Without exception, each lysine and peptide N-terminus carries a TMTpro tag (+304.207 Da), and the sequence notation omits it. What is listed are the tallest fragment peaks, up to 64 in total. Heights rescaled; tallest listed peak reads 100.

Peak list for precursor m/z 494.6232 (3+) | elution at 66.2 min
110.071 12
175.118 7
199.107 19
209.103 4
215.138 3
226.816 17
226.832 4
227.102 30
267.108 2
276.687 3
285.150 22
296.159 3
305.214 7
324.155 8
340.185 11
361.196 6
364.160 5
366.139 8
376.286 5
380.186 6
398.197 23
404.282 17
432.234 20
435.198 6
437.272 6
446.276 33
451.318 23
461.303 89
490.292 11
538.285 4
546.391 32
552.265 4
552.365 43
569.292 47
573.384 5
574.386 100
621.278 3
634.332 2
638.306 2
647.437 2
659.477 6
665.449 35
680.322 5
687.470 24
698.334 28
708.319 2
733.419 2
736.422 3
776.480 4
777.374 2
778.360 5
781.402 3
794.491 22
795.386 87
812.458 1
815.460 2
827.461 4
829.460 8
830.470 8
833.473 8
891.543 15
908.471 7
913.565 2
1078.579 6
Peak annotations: 175.118 -> y1, 361.196 -> y2, 432.234 -> y3, 569.292 -> y4, 285.150 -> y4(2+), 698.334 -> y5, 795.386 -> y6, 398.197 -> y6(2+), 908.471 -> y7, 1078.579 -> y9, 404.282 -> b1, 461.303 -> b2, 574.386 -> b3, 687.470 -> b4, 913.565 -> b6, 552.265 -> y4-17, 680.322 -> y5-18, 777.374 -> y6-18, 778.360 -> y6-17, 376.286 -> a1, 546.391 -> a3, 659.477 -> a4, 199.107 -> int(PE-28), 209.103 -> int(HA), 227.102 -> int(PE), 267.108 -> int(EH), 340.185 -> int(LPE), 364.160 -> int(PEH), 435.198 -> int(PEHA), 621.278 -> int(PEHAW), 110.071 -> immonium H, 305.214 -> whole tag
Candidates:
* VGLLPEHAWR (0.99)
Modifications: only the fixed ones
Formula: C63[13C]7H109N17[15N]2O16
Theoretical neutral mass: 1480.8475 Da
Error: +0.2 ppm
Backbone bonds with an ion: 9 of 9
Neutral mass: 1480.848 Da

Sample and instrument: The protease here was trypsin. Instrument for these spectra: Orbitrap Fusion Lumos.